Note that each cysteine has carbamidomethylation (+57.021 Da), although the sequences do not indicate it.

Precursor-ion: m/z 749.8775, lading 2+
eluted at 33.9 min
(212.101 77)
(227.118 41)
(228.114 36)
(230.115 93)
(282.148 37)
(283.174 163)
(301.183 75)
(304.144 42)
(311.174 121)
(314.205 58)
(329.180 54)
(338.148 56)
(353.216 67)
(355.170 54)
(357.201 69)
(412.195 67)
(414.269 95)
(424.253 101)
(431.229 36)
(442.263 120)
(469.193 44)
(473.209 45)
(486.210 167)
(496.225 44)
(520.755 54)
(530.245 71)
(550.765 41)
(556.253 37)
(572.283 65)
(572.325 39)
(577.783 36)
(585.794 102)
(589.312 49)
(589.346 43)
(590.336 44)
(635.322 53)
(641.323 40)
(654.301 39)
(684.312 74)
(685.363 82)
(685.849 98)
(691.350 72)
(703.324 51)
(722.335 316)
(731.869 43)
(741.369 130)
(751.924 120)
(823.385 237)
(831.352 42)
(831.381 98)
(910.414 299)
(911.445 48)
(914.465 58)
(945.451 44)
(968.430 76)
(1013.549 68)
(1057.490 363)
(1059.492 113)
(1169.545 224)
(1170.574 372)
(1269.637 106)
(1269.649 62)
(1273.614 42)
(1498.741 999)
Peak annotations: 227.118 y2; 355.170 y3; 486.210 y4; 722.335 y6; 823.385 y7; 412.195 y7++; 910.414 y8; 1057.490 y9; 1170.574 y10; 585.794 y10++; 1269.637 y11; 635.322 y11++; 685.849 y12++; 230.115 b3; 329.180 b4; 442.263 b5; 589.346 b6; 914.465 b9; 1013.549 b10; 338.148 y3-NH3; 469.193 y4-NH3; 212.101 b3-H2O; 311.174 b4-H2O; 424.253 b5-H2O; 414.269 a5; 741.369 p-NH3++; 1498.741 p; 314.205 int TVL; 473.209 int FSTH
Candidates:
1) GATVLFSTHVMQHA - 99%
Modified residues: none; Elemental formula: C66H103N19O19S; Calculated mass: 1497.7398 Da; Precursor mass error: +0.4 ppm; Matched intensity: 66%; Cleavages seen: 11 of 13; Peptide ends: one end was not made by the enzyme

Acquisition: The sample material stems from Caulobacter vibrioides NA1000. Experimental condition: strain: NA1000; material: whole cells. Proteolysis: trypsin. The mass spectrometer used for acquisition was timsTOF Pro.